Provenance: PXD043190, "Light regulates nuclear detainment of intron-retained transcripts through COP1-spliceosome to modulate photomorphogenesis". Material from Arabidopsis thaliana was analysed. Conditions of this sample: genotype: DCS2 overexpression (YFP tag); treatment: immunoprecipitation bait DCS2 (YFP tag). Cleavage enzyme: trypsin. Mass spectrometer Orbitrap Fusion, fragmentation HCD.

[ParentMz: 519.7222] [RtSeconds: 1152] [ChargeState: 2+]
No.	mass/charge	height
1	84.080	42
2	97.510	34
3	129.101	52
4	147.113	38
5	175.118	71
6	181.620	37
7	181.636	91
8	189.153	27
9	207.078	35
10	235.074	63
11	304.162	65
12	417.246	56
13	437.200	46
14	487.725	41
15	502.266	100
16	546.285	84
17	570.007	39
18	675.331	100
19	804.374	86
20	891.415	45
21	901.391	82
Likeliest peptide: M(ox)SEEELER 0.99
Elemental formula: C40H67N11O19S
Calculated monoisotopic mass: 1037.4335 Da
Precursor mass error: -3.6 ppm
Share of listed intensity explained: 56%
Observed mass: 1037.430 Da
Peptide ends: one end was not made by the enzyme
Residues whose order the peaks leave open: none
Peak labels:
- y1, 175.118
- a2, 207.078
- b2, 235.074
- y2, 304.162
- y3, 417.246
- y7-H2O 2+, 437.200
- precursor-CH4SO 2+, 487.725
- y4, 546.285
- y5, 675.331
- y6, 804.374
- y7, 891.415